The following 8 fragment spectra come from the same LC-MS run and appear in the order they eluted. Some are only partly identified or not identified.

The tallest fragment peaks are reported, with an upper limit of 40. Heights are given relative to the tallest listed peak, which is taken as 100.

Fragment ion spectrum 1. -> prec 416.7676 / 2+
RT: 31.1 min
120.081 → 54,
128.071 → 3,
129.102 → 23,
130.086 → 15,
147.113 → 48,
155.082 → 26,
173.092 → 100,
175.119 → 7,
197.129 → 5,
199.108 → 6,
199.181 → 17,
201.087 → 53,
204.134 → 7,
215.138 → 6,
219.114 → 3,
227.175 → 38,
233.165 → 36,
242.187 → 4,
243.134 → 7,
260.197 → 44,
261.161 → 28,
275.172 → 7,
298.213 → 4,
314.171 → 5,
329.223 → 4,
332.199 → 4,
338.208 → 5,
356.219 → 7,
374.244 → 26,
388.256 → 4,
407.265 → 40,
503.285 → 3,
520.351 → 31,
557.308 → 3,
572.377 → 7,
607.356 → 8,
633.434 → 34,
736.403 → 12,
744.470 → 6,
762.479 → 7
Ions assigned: 147.113 y1 | 204.134 y2 | 275.172 y3 | 388.256 y4 | 572.377 y6 | 261.161 b2 | 332.199 b3 | 129.102 y1-H2O | 130.086 y1-NH3 | 233.165 a2 | 298.213 internal ALL | 120.081 imm. F
Peptide: IFALLAGK
Conf.: possible
Other possibilities: FIALQIK, unlikely
Different peptides fit this precursor.
Measured neutral mass: 831.521 Da
Likely co-fragmented peptide: AEILFLK, charge 2, m/z 417.26; its peaks: 201.087 b2 | 260.197 y2 | 314.171 b3 | 407.265 y3 | 520.351 y4 | 633.434 y5 | 762.479 y6

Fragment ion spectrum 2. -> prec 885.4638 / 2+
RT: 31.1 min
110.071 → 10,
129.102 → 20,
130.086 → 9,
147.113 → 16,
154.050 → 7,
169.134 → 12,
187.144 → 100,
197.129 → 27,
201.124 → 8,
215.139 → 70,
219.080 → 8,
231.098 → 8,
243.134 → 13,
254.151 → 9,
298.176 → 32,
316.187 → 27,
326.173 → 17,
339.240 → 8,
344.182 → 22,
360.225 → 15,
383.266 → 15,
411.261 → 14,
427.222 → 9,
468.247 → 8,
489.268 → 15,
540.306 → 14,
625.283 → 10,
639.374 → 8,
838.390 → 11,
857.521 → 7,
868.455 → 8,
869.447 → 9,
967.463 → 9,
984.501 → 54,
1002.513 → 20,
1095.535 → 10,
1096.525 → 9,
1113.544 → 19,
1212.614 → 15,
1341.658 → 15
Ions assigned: none made
Peptide: no confident match
Measured neutral mass: 1768.913 Da

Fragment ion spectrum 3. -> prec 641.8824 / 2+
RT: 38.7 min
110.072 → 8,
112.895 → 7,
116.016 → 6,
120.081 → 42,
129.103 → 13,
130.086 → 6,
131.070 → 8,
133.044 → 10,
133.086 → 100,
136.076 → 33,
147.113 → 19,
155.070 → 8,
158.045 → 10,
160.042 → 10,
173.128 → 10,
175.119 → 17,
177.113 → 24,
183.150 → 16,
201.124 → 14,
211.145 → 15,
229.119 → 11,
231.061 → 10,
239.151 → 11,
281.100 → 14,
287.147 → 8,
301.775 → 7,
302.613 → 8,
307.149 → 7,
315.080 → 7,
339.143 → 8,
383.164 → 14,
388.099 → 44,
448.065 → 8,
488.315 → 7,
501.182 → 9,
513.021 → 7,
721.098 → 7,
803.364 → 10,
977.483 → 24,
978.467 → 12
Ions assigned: none made
Peptide: unidentified
Measured neutral mass: 1281.750 Da

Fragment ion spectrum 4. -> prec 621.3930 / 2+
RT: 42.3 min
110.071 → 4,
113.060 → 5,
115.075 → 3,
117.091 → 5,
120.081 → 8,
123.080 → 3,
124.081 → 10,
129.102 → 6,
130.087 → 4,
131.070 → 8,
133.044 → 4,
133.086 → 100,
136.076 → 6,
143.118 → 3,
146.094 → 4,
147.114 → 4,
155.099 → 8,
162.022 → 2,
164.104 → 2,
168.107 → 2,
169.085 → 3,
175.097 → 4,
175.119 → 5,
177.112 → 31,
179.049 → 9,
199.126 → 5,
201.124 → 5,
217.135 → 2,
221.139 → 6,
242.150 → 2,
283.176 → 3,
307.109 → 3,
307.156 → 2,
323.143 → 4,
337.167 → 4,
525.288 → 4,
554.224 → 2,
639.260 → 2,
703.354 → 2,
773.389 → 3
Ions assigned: none made
Peptide: unknown
Measured neutral mass: 1240.771 Da

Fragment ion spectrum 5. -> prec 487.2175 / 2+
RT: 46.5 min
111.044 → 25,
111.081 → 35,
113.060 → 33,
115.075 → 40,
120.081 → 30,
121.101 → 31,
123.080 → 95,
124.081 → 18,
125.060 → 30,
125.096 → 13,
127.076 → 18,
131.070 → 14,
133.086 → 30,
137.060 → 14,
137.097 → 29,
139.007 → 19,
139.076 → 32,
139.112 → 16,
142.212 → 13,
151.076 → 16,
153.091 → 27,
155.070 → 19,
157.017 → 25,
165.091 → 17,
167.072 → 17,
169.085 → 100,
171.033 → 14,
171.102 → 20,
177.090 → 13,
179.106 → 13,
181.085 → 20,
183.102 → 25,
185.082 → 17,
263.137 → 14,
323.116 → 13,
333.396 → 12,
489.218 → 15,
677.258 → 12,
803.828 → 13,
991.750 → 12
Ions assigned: none made
Peptide: unassigned
Measured neutral mass: 972.420 Da

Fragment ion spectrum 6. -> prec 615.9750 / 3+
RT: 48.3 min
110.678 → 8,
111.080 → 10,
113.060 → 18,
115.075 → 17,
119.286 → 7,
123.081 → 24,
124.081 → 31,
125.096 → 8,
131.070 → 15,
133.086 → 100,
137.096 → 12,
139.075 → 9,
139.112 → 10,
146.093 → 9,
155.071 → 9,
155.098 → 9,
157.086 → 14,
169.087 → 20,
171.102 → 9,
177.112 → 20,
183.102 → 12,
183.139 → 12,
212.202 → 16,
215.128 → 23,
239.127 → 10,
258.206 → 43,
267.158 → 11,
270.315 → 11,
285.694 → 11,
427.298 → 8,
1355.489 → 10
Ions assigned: none made
Peptide: unknown
Measured neutral mass: 1844.903 Da

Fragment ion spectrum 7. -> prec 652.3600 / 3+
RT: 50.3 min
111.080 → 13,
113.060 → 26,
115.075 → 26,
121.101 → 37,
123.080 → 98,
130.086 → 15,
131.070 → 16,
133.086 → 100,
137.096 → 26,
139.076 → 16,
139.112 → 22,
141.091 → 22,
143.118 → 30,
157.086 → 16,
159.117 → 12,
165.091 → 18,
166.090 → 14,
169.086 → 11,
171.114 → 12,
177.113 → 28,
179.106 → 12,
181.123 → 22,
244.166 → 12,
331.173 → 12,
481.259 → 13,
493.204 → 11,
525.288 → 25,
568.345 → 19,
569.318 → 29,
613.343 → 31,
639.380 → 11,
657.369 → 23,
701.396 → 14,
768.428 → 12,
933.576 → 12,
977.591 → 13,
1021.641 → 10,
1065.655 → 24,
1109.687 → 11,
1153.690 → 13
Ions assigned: none made
Peptide: not identified
Measured neutral mass: 1954.058 Da

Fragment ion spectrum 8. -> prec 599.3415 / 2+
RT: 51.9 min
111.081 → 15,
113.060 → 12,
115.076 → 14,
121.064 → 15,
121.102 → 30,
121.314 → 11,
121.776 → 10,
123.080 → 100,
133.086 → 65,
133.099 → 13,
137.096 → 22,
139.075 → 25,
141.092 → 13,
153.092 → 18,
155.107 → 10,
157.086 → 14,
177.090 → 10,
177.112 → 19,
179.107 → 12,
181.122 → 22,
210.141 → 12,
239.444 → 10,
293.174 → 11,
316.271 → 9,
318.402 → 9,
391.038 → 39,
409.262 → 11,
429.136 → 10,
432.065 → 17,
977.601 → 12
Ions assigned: none made
Peptide: unidentified
Measured neutral mass: 1196.668 Da

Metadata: The analysed material came from Homo sapiens. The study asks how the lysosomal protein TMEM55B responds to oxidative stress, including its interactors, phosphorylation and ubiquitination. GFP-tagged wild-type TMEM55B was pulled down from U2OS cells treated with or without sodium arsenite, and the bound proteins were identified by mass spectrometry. The sample: strain: U2OS; material: cells; genotype: TMEM55B wild type-GFP expression (adenovirus); treatment: sodium arsenite; dose: 300 µM; time: 2 h; extract: GFP pull-down, gel band, chymotrypsin digest. Measured on Orbitrap Fusion Lumos (HCD).